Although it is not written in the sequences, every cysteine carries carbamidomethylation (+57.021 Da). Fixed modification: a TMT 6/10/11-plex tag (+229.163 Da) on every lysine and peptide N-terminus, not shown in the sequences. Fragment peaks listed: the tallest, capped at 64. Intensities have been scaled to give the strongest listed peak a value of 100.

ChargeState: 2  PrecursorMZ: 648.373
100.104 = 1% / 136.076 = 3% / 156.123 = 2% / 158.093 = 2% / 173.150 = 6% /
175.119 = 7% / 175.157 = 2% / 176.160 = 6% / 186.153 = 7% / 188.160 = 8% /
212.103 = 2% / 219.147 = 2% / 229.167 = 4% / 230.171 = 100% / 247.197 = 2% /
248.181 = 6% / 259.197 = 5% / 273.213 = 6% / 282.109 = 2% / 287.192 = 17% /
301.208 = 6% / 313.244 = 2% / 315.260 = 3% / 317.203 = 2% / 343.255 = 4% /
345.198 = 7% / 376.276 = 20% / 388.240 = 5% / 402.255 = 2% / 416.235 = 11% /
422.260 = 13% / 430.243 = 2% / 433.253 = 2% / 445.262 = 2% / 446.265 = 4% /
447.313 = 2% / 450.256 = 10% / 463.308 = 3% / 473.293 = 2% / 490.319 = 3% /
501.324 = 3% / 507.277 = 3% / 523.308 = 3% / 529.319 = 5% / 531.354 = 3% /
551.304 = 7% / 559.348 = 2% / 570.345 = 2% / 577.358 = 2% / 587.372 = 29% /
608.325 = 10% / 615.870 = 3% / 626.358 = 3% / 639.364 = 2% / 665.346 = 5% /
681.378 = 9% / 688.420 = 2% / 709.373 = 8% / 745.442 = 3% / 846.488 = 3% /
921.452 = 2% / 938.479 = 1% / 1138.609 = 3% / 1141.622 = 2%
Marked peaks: y1 (376.276) | y2 (490.319) | y3 (587.372) | y4 (688.420) | y5 (745.442) | y6 (846.488) | b1 (287.192) | b2 (450.256) | b3 (551.304) | b4 (608.325) | b5 (709.373) | y2-NH3 (473.293) | y3-NH3 (570.345) | a1 (259.197) | a2 (422.260) | a3 (523.308) | a5 (681.378) | p-H2O²⁺ (639.364) | imm(Y) (136.076) | whole tag (230.171)
Proposed sequence: GYTGTPNK - almost certain, 99%
Elemental formula: C52[13C]8H96N12[15N]2O17
Matched intensity: 62%
Bond coverage: 7 of 7
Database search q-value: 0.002
Measured neutral mass: 1294.731 Da
Peptide ends: one end was not made by the enzyme
Stretches of unproven order: none

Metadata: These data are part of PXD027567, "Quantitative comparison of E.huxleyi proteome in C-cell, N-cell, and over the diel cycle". Material from Emiliania huxleyi was analysed. Quantitative TMT proteomics of whole-cell Emiliania huxleyi proteome over a 24 hour light/dark cycle, and comparing calcifying C-cells with non-calcifying N-cells. The design samples time points across the diel cycle. Proteins were proteolysed with trypsin. The instrument was Q Exactive HF, and the fragmentation method was HCD.